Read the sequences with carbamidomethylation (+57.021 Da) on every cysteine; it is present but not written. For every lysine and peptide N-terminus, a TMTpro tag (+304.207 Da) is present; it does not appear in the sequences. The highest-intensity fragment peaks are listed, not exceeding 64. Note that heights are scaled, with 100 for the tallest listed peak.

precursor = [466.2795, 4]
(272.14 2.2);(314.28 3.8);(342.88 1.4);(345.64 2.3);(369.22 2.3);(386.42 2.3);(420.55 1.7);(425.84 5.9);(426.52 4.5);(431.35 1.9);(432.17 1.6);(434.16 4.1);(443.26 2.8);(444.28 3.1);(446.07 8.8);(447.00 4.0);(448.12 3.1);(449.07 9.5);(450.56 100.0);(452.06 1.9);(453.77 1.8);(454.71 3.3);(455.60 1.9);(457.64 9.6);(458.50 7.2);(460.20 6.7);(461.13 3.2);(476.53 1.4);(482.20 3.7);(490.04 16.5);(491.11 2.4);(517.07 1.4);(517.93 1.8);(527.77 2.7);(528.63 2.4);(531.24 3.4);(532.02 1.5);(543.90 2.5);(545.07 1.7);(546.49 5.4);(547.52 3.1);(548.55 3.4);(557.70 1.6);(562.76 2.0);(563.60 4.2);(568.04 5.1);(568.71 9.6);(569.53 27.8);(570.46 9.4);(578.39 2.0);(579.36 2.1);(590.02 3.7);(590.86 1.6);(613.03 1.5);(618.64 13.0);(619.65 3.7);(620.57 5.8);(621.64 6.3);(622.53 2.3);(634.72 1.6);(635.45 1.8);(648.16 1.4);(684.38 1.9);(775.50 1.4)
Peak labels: 272.14 -> y2+, 314.28 -> y5++, 490.04 -> b3++ or y4+, 618.64 -> b6++
Call: KLQLSGHAM[Oxidation]PR
Certainty: 98%
Chemical formula: C69[13C]14H142N20[15N]4O21S
Error: +1.9 ppm
Bonds covered: 2 of 10
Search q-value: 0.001
Protein's organism: Homo sapiens
Measured neutral mass: 1861.089 Da
Order taken from the database: K1-G6, H7-M9, P10-R11

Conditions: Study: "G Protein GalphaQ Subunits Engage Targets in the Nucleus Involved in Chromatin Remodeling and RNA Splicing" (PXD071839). This sample is of Homo sapiens origin. Proteolysis was carried out with trypsin. The instrument was Orbitrap Fusion, and the fragmentation method was CID. Fragment tolerance: 0.5 m/z.